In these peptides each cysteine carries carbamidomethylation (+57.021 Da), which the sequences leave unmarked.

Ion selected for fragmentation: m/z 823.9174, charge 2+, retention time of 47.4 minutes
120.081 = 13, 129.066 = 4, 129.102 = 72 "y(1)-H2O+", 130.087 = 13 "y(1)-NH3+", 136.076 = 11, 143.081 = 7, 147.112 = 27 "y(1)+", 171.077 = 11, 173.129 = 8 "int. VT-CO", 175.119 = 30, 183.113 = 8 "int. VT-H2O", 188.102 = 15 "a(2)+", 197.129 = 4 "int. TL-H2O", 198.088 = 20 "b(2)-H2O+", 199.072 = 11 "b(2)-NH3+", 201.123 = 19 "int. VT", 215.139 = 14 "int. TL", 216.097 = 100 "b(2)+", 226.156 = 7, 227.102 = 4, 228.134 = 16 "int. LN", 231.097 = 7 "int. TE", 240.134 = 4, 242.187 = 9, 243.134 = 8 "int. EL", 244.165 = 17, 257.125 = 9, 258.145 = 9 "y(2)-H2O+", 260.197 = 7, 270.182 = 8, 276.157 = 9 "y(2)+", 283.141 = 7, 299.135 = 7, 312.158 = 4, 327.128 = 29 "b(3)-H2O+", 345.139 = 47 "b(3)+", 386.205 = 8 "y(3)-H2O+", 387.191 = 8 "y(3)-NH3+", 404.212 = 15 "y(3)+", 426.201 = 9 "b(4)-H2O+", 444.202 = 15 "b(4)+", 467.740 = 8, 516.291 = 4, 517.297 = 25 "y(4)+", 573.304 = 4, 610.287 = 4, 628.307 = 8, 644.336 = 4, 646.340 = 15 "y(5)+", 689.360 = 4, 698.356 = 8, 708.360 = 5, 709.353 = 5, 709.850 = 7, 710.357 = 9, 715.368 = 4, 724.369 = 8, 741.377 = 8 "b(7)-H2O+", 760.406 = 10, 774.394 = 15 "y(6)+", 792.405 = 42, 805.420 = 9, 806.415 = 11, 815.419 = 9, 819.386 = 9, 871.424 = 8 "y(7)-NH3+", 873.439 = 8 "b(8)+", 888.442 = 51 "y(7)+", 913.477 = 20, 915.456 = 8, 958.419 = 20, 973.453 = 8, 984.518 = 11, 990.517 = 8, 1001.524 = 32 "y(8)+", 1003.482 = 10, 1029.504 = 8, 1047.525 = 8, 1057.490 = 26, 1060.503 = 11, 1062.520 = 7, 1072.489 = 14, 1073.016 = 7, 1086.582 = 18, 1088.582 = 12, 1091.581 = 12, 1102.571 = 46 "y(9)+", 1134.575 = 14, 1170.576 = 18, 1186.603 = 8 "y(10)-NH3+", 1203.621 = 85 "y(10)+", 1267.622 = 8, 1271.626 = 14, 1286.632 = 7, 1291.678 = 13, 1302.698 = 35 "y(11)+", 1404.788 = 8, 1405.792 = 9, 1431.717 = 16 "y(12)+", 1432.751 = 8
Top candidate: NTEVTTLNQELQEK - secure, 99%
Calculated monoisotopic mass: 1645.8159 Da; Bond coverage: 12 of 13; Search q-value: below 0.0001; Protein match: Golgin subfamily A conserved domain-containing protein (100116846, A0A7M7G6H6); Location: 341-354; Precursor neutral mass: 1645.820 Da

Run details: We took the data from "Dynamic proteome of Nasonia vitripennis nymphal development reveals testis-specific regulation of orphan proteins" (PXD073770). Biological source: Nasonia vitripennis. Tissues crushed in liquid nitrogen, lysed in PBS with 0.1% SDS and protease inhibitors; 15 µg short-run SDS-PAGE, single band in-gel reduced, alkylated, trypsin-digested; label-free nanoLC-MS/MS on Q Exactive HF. Digestion was done with trypsin. The instrument used was Q Exactive HF.